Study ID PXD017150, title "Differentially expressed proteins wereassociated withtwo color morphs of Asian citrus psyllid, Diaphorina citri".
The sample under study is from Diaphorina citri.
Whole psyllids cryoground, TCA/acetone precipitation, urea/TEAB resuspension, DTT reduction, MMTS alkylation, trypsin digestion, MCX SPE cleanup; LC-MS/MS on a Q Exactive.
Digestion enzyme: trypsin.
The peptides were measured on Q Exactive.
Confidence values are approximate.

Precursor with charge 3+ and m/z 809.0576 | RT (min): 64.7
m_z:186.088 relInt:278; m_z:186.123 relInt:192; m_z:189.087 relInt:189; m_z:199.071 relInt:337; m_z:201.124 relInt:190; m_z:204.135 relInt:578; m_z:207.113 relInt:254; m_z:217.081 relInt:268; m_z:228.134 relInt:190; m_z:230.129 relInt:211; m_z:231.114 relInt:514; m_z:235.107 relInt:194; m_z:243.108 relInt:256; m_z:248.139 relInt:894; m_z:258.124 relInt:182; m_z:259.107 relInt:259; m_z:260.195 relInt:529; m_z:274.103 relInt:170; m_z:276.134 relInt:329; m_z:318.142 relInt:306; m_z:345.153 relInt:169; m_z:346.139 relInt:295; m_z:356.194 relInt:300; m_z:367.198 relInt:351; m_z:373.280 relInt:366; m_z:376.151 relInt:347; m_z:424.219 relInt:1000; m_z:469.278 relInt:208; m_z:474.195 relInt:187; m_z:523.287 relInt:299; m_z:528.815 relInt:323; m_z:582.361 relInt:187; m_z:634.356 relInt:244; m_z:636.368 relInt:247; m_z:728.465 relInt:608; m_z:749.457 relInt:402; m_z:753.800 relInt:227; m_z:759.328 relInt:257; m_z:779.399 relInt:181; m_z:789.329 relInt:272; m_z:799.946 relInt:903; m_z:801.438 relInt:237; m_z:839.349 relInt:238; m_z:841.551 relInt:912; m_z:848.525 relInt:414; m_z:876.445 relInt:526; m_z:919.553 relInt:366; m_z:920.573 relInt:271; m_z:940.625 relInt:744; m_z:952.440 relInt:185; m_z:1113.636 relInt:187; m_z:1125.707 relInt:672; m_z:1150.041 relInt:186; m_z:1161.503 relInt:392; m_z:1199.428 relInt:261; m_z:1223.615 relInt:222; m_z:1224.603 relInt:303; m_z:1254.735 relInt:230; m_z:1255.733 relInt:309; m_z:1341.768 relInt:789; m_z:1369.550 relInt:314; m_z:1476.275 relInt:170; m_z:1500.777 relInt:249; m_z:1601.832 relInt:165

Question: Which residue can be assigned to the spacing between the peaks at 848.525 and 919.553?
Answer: The spacing comes out at 71.028. That corresponds to alanine (A), residue mass 71.037.

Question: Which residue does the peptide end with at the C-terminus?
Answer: Lysine (K).

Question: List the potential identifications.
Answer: KNDETC(+45.99)SPYDLGHAVLLVGYGK
Estimated probability: 99%
Close rivals: none found

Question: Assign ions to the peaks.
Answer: y2-18 186.123; y2 204.135; b4-18^2 235.107; y3 367.198; internal PYD 376.151; y4 424.219; y5 523.287; y10^2 528.815; y6 636.368; y7 749.457; b13^2 753.800; b14^2 789.329; y15^2 801.438; y8 848.525; y9 919.553; y11 1113.636; b10 1199.428; y13 1341.768; b12 1369.550

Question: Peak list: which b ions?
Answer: b10, b12, b13 and b14.

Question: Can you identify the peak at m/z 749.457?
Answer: m/z 749.457, ion y7, the last 7 residues (LLVGYGK), charge 1+.